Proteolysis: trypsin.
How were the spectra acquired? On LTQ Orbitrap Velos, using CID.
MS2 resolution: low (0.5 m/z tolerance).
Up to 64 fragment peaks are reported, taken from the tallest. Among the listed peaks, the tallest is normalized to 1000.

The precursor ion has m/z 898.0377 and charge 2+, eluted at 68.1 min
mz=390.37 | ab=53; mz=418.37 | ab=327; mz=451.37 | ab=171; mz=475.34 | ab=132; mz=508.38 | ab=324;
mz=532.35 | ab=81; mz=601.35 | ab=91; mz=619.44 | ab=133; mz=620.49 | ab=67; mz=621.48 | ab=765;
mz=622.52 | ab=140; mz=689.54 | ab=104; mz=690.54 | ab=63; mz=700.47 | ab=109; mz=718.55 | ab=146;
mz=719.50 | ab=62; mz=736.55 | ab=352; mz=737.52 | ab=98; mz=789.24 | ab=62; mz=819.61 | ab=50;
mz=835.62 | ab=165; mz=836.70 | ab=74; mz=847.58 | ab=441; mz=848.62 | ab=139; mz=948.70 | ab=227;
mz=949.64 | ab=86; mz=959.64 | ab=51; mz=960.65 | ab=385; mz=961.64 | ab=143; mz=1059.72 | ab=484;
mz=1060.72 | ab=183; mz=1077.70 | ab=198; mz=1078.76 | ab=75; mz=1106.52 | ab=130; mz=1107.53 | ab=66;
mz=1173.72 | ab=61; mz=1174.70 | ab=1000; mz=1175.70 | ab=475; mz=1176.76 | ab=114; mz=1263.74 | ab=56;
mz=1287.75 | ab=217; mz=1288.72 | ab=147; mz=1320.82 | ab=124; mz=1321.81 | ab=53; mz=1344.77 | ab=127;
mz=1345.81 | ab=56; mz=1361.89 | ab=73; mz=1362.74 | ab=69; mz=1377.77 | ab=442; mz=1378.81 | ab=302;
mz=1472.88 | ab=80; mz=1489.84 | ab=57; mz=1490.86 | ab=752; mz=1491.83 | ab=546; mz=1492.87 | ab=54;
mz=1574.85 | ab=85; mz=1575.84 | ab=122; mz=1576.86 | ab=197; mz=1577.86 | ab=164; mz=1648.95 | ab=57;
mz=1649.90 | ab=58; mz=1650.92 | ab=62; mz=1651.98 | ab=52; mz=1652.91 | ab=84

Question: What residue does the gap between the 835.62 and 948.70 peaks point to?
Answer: A gap of 113.08 fits leucine or isoleucine (L/I), residue mass 113.08.

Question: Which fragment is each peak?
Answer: 451.37 [y1] | 508.38 [y2] | 621.48 [y3] | 736.55 [y4] | 835.62 [y5] | 948.70 [y6] | 1077.70 [y7] | 1176.76 [y8] | 1263.74 [y9] | 1320.82 [y10] | 1377.77 [y11] | 689.54 [y11^2] | 418.37 [b1] | 475.34 [b2] | 532.35 [b3] | 619.44 [b4] | 718.55 [b5] | 847.58 [b6] | 960.65 [b7] | 1059.72 [b8] | 1174.70 [b9] | 1287.75 [b10] | 1344.77 [b11] | 601.35 [b4-H2O] | 700.47 [b5-H2O] | 390.37 [a1] | 819.61 [a6] | 620.49 [b4 13C] | 622.52 [y3 13C] | 737.52 [y4 13C] | 836.70 [y5 13C] | 848.62 [b6 13C] | 949.64 [y6 13C] | 961.64 [b7 13C] | 1078.76 [y7 13C] | 1175.70 [b9 13C] | 1288.72 [b10 13C] | 1321.81 [y10 13C] | 1345.81 [b11 13C] | 1378.81 [y11 13C]

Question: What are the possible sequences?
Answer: [iTRAQ8plex]-LGGSVELVDIGK[iTRAQ8plex]
Confidence: 0.99